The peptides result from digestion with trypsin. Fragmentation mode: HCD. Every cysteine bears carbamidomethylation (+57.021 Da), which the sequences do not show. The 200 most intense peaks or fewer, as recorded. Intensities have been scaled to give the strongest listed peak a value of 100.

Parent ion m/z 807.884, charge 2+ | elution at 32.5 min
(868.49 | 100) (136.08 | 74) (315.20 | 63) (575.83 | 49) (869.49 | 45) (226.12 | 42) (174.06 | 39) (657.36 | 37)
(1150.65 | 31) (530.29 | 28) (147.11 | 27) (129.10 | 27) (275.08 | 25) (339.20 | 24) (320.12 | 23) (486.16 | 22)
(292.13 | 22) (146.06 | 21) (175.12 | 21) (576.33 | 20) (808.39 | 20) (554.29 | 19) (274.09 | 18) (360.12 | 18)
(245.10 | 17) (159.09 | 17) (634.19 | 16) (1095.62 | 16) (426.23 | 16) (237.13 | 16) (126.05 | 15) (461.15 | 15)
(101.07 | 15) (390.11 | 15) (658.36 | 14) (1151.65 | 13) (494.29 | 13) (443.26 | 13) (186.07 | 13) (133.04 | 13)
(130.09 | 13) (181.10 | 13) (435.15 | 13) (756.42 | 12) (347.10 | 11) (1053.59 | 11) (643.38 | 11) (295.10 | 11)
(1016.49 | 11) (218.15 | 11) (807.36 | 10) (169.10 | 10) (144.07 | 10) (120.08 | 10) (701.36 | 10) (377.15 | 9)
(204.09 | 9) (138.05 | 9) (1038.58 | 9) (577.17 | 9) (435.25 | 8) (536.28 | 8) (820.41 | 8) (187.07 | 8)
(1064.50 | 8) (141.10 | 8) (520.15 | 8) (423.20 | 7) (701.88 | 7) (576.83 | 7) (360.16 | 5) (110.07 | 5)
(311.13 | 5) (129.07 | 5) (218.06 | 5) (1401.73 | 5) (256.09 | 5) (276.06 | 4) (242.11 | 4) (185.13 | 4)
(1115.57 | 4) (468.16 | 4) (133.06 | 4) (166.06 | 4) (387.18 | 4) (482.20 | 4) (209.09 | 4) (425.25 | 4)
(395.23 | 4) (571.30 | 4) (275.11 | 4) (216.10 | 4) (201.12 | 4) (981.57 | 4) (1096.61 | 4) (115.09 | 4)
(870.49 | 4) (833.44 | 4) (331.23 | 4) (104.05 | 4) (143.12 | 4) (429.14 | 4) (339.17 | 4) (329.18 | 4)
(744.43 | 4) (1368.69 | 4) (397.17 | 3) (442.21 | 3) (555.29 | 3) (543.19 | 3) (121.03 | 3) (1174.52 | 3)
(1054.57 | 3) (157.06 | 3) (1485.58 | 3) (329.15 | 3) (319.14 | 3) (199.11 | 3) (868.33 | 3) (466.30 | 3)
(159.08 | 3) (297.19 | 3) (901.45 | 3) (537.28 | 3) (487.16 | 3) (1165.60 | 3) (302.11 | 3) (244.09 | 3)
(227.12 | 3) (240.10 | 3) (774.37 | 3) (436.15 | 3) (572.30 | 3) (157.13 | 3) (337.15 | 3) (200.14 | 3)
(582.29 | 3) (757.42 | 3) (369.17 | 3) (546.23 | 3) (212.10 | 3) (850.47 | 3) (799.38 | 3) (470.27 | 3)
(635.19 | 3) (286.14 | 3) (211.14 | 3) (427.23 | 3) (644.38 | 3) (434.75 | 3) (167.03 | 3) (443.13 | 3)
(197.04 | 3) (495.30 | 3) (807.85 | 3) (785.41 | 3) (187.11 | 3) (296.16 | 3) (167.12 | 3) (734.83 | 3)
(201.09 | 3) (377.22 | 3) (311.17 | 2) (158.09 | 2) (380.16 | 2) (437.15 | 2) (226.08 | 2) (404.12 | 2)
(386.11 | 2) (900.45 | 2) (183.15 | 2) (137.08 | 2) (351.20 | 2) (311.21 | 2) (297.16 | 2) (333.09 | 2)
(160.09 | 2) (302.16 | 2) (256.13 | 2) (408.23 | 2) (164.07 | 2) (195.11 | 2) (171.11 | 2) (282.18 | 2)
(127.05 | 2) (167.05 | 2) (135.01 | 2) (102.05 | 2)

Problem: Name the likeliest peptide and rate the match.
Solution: [+42.0106]-MADCGGLPQISQPAK
Assignment confidence: 99%

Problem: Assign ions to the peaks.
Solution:
m/z 101.07: imm. Q
m/z 104.05: imm. M
m/z 129.10: y1-H2O
m/z 130.09: y1-NH3
m/z 133.04: imm. C(cam)
m/z 146.06: a1
m/z 147.11: y1
m/z 174.06: b1
m/z 200.14: y2-H2O
m/z 201.12: y2-NH3
m/z 218.15: y2
m/z 245.10: b2
m/z 275.08: int CGG
m/z 297.16: int QPA
m/z 297.19: y3-H2O
m/z 311.17: int QIS-H2O
m/z 315.20: y3
m/z 329.18: int QIS
m/z 333.09: int DCG
m/z 339.20: int LPQ
m/z 347.10: int ADC
m/z 360.12: b3
m/z 390.11: int DCGG
m/z 404.12: int ADCG
m/z 425.25: y4-H2O
m/z 426.23: y4-NH3
m/z 427.23: y4-NH3 13C
m/z 434.75: y8++
m/z 443.26: y4
m/z 520.15: b4
m/z 530.29: y5
m/z 554.29: int PQISQ
m/z 555.29: int PQISQ 13C
m/z 577.17: b5
m/z 634.19: b6
m/z 635.19: b6 13C
m/z 643.38: y6
m/z 644.38: y6 13C
m/z 850.47: y8-H2O
m/z 868.49: y8
m/z 869.49: y8 13C
m/z 870.49: y8 13C2
m/z 981.57: y9
m/z 1038.58: y10
m/z 1095.62: y11
m/z 1096.61: y11 13C

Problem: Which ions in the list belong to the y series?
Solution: y1, y2, y3, y4, y5, y6, y8, y9, y10 and y11.